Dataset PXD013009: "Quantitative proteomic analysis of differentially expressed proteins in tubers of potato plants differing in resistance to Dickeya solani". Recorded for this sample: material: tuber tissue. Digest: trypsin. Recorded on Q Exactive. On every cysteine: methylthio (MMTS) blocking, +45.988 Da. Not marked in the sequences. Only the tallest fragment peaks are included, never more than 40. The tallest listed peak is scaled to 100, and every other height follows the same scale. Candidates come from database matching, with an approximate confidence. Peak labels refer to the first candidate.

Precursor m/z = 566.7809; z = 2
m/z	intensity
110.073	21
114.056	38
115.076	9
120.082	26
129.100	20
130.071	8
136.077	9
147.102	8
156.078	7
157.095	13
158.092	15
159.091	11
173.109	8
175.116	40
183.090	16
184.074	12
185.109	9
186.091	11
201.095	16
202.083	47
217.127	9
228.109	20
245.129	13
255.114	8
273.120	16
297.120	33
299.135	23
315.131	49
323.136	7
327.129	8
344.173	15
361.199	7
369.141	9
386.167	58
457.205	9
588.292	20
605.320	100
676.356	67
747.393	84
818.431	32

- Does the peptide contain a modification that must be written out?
  Yes. Modification(s): acetylation on the N-terminus.

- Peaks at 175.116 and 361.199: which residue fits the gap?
  The gap is 186.083, which matches tryptophan (W), residue mass 186.079.

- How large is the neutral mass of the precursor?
  1131.547 Da; that is (m/z − 1.00728) times 2.

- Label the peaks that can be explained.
  175.116: y1; 361.199: y2; 605.320: y4; 676.356: y5; 747.393: y6; 818.431: y7; 114.056: b1; 315.131: b3; 386.167: b4; 457.205: b5; 158.092: y1-NH3; 344.173: y2-NH3; 588.292: y4-NH3; 297.120: b3-H2O; 369.141: b4-NH3; 202.083: internal SN; 245.129: internal PF; 273.120: internal SNA; 120.082: imm(F); 159.091: imm(W)

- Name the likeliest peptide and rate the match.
  (ac)-ASNAAAPFWR (high)

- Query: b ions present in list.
  b1, b3, b4 and b5.

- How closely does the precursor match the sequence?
  We calculate m/z 566.7803, so the error is +1.0 ppm.

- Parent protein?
  ATP synthase epsilon chain, mitochondrial (KY290_019362, A0ABQ7VGT9), residues 2 to 11; the same sequence is also encoded elsewhere (other genes: 4).

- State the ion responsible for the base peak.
  m/z 605.320 is assigned as y4, that is, the last 4 residues (PFWR), charge 1+.